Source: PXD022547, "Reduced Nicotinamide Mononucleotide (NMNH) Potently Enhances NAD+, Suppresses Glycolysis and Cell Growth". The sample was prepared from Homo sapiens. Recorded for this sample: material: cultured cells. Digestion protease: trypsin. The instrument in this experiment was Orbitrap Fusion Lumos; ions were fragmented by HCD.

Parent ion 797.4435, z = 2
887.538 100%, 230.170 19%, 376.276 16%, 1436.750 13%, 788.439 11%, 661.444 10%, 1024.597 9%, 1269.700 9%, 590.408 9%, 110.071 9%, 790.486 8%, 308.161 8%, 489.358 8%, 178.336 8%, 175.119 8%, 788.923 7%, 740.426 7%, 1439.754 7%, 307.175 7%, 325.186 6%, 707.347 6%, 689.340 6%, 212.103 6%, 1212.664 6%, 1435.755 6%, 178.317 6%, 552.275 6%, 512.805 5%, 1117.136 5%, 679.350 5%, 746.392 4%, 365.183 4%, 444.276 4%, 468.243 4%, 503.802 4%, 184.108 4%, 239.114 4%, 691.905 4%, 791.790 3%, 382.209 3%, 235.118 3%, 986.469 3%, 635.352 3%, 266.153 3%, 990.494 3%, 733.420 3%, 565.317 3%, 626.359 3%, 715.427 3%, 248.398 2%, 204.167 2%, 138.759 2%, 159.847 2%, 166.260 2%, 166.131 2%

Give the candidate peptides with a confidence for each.
NPLGSTHPEATLK[+229.1629] (0.99)

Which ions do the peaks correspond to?
Imm-H 110.071
a2 184.108
b2 212.103
cleaved tag 230.170
internal HP 235.118
internal TH 239.114
b3-18 307.175
b3-17 308.161
b3 325.186
b4-17 365.183
y1 376.276
b4 382.209
y6^2 444.276
y2 489.358
y7-18^2 503.802
y7^2 512.805
b6-18 552.275
y3 590.408
y10^2 635.352
y4 661.444
a7 679.350
b7-18 689.340
b7 707.347
y12^2 740.426
precursor-18^2 788.439
precursor-17^2 788.923
y5 790.486
y6 887.538
b10-18 986.469
y7 1024.597
y9 1212.664
y10 1269.700

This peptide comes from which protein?
Lipopolysaccharide-responsive and beige-like anchor protein (LRBA, P50851), residues 1998 to 2010.

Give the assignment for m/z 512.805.
The peak at m/z 512.805 is the ion y7^2, which here means the last 7 residues (HPEATLK), charge 2+.

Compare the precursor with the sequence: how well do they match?
We calculate m/z 797.4435, so the error is 0.0 ppm.